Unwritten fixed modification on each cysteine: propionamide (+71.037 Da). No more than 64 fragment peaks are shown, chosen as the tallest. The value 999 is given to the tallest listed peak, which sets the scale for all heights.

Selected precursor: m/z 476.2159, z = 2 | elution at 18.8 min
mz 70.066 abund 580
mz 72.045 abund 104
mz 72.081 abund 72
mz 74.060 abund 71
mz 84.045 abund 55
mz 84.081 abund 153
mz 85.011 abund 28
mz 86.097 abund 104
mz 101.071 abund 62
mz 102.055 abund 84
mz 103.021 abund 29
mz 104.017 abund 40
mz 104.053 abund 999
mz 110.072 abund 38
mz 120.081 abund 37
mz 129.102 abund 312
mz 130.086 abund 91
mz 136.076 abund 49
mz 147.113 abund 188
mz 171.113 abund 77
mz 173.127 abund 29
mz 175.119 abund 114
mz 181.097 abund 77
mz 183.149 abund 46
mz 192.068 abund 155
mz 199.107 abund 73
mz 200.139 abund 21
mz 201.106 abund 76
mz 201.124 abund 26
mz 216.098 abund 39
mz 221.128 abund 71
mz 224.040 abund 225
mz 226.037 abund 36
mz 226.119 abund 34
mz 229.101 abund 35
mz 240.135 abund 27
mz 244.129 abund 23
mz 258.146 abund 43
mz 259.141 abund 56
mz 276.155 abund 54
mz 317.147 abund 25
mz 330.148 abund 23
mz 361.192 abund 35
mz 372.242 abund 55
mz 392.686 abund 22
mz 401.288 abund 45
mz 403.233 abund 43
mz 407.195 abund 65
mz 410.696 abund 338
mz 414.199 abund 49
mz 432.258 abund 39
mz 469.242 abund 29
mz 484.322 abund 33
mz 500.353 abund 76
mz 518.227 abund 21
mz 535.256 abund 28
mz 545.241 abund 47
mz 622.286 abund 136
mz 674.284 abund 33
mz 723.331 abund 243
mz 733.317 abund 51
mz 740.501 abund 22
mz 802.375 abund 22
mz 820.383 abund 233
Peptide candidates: {"MPTSQMEK": "confident, 99%"}
PTMs: none; Molecular formula: C38H66N10O14S2; Theoretical neutral mass: 950.4201 Da; Precursor mass error: -3.0 ppm; Matched intensity: 70%; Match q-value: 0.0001; Protein: Growth factor receptor-bound protein 10 (Grb10, Q60760); Protein's organism: Mus musculus; Precursor neutral mass: 950.417 Da; Stretches of unproven order: none
Fragment annotation: Imm-P at 70.066; Imm-T at 74.060; Imm-E-H2O at 84.045; Imm-K-NH3 at 84.081; Imm-Q at 101.071; Imm-E at 102.055; Imm-M at 104.053; y1-H2O at 129.102; y1-NH3 at 130.086; y1 at 147.113; internal PT-CO at 171.113; internal PT-H2O at 181.097; internal PT at 199.107; a2 at 201.106; internal SQ at 216.098; b2 at 229.101; y2-H2O at 258.146; y2 at 276.155; internal TSQ at 317.147; b3 at 330.148; y3 at 407.195; y7^2 at 410.696; internal PTSQ at 414.199; y4-NH3 at 518.227; y4 at 535.256; b5 at 545.241; y5 at 622.286; internal PTSQME at 674.284; y6 at 723.331; y7-H2O at 802.375; y7 at 820.383

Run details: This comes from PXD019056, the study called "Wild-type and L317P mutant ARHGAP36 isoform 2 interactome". Taxonomy: Mus musculus. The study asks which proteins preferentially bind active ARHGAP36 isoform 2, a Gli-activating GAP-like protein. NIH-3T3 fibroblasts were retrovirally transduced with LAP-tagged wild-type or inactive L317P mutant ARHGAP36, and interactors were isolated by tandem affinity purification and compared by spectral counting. NIH-3T3 cells expressing LAP-tagged ARHGAP36 (24 h post-transduction) lysed; anti-GFP capture, PreScission elution, S-protein agarose purification; on-bead DTT/acrylamide reduction-alkylation and Trypsin/LysC digestion; nanoLC-MS/MS (Q Exactive HF-X or Orbitrap Fusion), Byonic search, spectral counting. Experimental condition: strain: NIH-3T3; material: fibroblast cells; treatment: retroviral transduction of ARHGAP36-LAP; time: 24 hours after transduction; medium: DMEM with 10% calf serum; extract: LAP tandem affinity purification (anti-GFP and S-protein beads), on-bead digest. Proteins were cut into peptides with trypsin.